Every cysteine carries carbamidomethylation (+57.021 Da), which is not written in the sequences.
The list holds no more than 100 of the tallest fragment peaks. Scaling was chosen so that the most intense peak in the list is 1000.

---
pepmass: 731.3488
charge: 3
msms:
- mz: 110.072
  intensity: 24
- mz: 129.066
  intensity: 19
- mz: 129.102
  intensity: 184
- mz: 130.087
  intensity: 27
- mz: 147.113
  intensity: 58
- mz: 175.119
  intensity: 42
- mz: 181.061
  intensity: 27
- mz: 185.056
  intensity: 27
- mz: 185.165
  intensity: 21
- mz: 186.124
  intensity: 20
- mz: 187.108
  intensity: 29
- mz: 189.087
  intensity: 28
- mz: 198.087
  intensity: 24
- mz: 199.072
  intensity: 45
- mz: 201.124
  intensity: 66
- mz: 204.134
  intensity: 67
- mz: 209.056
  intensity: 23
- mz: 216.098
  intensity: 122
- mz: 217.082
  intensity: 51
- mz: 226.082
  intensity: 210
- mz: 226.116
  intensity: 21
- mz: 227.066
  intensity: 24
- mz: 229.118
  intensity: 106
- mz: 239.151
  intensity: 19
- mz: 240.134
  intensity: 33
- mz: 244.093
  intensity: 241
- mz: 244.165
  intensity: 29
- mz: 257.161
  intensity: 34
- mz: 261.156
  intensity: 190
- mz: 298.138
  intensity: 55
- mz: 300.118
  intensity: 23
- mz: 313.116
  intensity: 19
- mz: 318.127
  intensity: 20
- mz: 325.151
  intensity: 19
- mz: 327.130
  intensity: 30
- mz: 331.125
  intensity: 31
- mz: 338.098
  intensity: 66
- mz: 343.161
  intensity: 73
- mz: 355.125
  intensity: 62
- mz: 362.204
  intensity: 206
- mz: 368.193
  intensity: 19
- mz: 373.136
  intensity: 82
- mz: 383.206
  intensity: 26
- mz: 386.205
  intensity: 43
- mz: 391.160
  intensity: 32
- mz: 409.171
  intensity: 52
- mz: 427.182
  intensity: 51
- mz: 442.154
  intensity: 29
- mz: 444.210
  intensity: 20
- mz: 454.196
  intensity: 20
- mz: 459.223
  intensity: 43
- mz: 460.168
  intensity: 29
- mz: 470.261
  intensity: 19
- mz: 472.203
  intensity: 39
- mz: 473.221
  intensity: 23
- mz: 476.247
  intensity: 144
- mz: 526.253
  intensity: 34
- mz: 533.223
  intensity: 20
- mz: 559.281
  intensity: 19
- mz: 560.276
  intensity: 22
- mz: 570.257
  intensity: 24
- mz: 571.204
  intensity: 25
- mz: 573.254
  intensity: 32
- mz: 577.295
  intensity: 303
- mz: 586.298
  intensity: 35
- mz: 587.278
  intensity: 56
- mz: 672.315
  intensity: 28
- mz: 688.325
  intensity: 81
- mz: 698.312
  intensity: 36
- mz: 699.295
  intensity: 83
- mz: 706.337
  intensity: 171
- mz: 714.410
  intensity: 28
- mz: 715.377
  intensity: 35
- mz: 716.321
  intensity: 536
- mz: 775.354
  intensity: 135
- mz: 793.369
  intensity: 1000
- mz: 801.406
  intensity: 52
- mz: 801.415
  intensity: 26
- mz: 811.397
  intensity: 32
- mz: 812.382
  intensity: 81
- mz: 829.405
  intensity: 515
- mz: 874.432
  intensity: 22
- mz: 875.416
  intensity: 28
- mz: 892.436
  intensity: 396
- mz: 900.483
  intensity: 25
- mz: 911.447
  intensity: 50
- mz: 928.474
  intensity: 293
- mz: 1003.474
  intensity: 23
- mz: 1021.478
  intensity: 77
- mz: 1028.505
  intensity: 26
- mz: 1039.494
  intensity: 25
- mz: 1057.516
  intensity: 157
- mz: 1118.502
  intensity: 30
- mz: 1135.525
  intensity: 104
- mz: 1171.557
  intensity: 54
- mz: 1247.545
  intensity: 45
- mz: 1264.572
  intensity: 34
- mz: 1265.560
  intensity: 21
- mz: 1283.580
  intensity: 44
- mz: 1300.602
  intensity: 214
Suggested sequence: KQESNEIVENEVSETNTGGK [0.99]
Chemical formula: C88H146N26O39
Calculated monoisotopic mass: 2191.0240 Da
Precursor error: +0.2 ppm
Share of listed intensity explained: 87%
Protein match: Cell cycle checkpoint protein RAD17 isoform X1 (LOC118269315, A0A9R0D4S0)
Position in protein: 37-56
Order not shown by the fragments: K1-Q2, S4-N5
Peak identities: 793.369 (y8), 716.321 (b6), 829.405 (b7), 892.436 (y9), 577.295 (y6), 928.474 (b8), 244.093 (int. NE), 1300.602 (b11), 226.082 (int. NE-H2O), 362.204 (y4), 261.156 (y3), 129.102 (y1-H2O), 706.337 (y7), 1057.516 (b9), 476.247 (y5), 775.354 (y8-H2O), 216.098 (int. TN), 229.118 (int. VE), 1135.525 (y11), 699.295 (b6-NH3), 373.136 (int. ENE), 688.325 (y7-H2O), 812.382 (b7-NH3), 1021.478 (y10), 343.161 (int. VEN), 204.134 (y2), 201.124 (int. VE-CO), 355.125 (int. ENE-H2O), 147.113 (y1), 587.278 (b5), 1171.557 (b10), 217.082 (int. ES), 911.447 (b8-NH3), 1247.545 (y12-NH3), 199.072 (int. ES-H2O), 1283.580 (b11-NH3), 459.223 (y5-NH3), 386.205 (b3), 472.203 (int. VENE), 698.312 (b6-H2O), 1264.572 (y12), 257.161 (b2), 240.134 (b2-NH3), 811.397 (b7-H2O), 331.125 (int. ESN), 1118.502 (y11-NH3), 187.108 (y2-NH3), 460.168 (int. ESNE), 189.087 (int. ES-CO), 875.416 (y9-NH3), 130.087 (y1-NH3), 801.415 (a7), 900.483 (a8), 198.087 (int. TN-H2O), 570.257 (b5-NH3), 1003.474 (y10-H2O), 300.118 (int. SET-H2O), 874.432 (y9-H2O), 318.127 (int. SET), 186.124 (y2-H2O), 444.210 (int. SNEI), 368.193 (b3-H2O), 325.151 (int. VEN-H2O), 313.116 (int. ESN-H2O), 239.151 (b2-H2O), 559.281 (y6-H2O)

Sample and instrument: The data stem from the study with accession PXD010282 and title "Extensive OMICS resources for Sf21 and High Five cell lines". Organisms in this study: Spodoptera frugiperda and Trichoplusia ni. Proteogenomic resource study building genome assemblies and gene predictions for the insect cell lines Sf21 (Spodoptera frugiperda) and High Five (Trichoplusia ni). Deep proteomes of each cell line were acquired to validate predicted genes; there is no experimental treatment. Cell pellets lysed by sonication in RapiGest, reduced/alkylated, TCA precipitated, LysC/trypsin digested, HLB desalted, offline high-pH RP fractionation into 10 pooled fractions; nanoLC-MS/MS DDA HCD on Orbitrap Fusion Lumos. Conditions of this sample: strain: Sf21; material: cells; extract: tryptic peptides, high pH reversed-phase prefractionated; method: MaxQuant Andromeda peak list, HCD FTMS. For digestion, trypsin was used. The peak lists were processed by MaxQuant, which moves fragments of known charge to their 1+ m/z.